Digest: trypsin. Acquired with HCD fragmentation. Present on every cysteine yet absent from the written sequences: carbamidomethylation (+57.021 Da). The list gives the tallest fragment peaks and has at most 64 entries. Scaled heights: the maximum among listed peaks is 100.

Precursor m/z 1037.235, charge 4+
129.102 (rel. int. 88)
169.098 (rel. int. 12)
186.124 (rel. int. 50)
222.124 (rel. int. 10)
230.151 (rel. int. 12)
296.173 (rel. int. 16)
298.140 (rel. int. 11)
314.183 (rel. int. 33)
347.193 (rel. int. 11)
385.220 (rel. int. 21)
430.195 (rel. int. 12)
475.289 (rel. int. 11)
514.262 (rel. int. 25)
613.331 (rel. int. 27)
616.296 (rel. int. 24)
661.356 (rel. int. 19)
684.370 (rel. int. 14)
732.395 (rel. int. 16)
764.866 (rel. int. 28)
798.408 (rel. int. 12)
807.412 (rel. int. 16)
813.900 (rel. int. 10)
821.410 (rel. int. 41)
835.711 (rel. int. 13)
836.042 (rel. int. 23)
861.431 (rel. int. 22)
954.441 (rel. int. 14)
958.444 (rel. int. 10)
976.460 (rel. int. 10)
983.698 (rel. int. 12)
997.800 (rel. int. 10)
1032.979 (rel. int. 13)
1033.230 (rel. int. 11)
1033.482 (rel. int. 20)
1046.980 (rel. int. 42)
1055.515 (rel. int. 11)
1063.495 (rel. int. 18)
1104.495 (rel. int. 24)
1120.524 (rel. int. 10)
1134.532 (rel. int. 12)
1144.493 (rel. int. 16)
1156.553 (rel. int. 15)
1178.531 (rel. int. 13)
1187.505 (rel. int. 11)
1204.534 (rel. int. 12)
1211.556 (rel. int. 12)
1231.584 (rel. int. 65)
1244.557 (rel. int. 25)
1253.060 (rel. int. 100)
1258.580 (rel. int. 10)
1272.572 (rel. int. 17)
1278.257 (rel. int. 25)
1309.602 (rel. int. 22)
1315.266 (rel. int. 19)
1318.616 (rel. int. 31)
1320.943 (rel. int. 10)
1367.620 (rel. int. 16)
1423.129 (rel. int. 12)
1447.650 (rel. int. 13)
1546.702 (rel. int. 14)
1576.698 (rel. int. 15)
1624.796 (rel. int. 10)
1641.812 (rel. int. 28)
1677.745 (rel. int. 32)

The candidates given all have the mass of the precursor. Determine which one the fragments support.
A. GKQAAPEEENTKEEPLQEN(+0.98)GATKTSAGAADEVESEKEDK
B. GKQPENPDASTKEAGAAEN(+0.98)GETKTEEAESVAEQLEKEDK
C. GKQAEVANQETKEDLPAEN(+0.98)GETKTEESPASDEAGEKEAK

GKQAEVANQETKEDLPAEN(+0.98)GETKTEESPASDEAGEKEAK, labeled C. b and y ions matched to peaks: 8 for A, 6 for B and 37 for C.

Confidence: 99%
Peaks accounted for: 1253.060 [y24++], 129.102 [y1-H2O], 1231.584 [y12], 186.124 [b2], 1046.980 [y20++], 821.410 [b15++], 314.183 [b3], 1677.745 [y16], 1318.616 [y13], 764.866 [b14++], 1641.812 [b15], 613.331 [b6], 1278.257 [y36+++], 514.262 [b5], 1244.557 [y24-NH3++], 1104.495 [y21++], 616.296 [y12++], 836.042 [y24+++ 13C], 861.431 [y8], 1309.602 [y25++], 385.220 [b4], 1033.482 [p-NH3++++ 13C2], 661.356 [y6], 1063.495 [y10], 296.173 [b3-H2O], 732.395 [y7], 1156.553 [b11], 1576.698 [y15], 684.370 [b7], 1178.531 [y33+++], 1447.650 [y14], 835.711 [y24+++], 1032.979 [p-NH3++++], 1204.534 [y23++], 1423.129 [y27-NH3++], 1134.532 [y11], 1211.556 [y34+++], 169.098 [b2-NH3], 230.151 [int TK], 798.408 [b8], 298.140 [int PAE], 347.193 [y3], 1055.515 [b10], 1033.230 [p-NH3++++ 13C], 475.289 [y4], 1320.943 [y37+++], 976.460 [y9], 1120.524 [b21++], 1624.796 [b15-NH3], 958.444 [y9-H2O]